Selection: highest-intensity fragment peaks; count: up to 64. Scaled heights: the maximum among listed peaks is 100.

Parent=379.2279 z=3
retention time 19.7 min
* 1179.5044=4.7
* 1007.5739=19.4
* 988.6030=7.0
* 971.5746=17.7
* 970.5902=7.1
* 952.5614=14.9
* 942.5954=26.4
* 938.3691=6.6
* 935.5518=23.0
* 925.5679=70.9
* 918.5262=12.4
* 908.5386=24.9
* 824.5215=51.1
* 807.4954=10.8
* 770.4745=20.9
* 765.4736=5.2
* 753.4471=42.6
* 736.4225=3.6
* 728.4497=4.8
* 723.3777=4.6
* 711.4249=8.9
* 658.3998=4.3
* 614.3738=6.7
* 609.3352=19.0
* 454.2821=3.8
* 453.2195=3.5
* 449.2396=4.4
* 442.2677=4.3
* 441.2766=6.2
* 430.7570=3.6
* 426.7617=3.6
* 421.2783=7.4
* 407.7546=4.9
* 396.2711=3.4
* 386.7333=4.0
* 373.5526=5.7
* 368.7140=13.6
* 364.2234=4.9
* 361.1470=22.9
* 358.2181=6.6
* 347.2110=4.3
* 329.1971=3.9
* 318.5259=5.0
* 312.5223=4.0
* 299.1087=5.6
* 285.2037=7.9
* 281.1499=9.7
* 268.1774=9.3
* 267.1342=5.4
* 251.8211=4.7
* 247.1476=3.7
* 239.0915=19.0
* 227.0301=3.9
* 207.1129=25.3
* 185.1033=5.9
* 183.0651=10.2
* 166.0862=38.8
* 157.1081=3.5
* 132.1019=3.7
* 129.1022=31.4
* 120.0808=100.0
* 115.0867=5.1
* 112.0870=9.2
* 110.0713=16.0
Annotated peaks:
166.0862	y1
267.1342	y2
609.3352	y5
723.3777	y6
1007.5739	y8
285.2037	b2
614.3738	b5
770.4745	b6
970.5902	b8
268.1774	b2-NH3
396.2711	b3-NH3
753.4471	b6-NH3
426.7617	b7-NH3 2+
942.5954	a8
373.5526	precursor-NH3 3+
112.0870	Imm-R-NH3
120.0808	Imm-F
ID: KRKNSRVTF
Certainty: 99%
Elemental formula: C49H86N18O13
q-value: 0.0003
From protein: Nuclear inhibitor of protein phosphatase 1 (PPP1R8, Q12972)
Location: 195-203
Organism: Homo sapiens
Observed mass: 1134.662 Da

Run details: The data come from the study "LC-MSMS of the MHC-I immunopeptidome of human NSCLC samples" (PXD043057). This sample is of Homo sapiens origin. The sample: material: lung tumor tissue; clinical group: non-small cell lung carcinoma; extract: MHC class I immunoprecipitation (W6/32), eluted peptides. Was there a digestion step? No, the peptides were measured without protease treatment. Analysis was carried out on orbitrap.